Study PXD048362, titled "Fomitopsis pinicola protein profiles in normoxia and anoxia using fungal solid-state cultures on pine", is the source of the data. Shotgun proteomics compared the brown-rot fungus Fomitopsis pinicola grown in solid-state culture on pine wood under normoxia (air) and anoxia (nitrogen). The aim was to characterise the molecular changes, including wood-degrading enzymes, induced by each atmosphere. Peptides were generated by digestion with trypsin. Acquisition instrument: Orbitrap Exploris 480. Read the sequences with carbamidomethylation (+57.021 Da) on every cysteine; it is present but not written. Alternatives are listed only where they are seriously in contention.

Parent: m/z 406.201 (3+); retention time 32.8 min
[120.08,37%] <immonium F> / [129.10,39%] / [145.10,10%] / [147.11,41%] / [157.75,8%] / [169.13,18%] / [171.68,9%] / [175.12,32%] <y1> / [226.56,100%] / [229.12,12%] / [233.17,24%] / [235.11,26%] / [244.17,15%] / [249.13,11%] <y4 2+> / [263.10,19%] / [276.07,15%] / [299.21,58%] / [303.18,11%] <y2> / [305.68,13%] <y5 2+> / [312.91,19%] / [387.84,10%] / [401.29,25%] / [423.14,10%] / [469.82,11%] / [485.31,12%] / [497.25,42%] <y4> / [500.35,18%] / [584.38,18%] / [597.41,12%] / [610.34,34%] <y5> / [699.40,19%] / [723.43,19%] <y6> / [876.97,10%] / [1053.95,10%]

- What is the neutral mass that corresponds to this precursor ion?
  It comes to 1215.581 Da, via (m/z − 1.00728) × 3.

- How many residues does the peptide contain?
  Residues: 10.

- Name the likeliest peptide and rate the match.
  ACDFLLGHQR
Estimated probability: 99%
Close rivals: n/a

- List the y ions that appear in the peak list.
  y1, y2, y4, y5 and y6.

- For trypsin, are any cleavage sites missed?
  No site was missed.

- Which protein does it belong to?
  Terpene cyclase/mutase family member (FOMPIDRAFT_1023482, S8FHP1, Fomitopsis schrenkii), residues 614 to 623.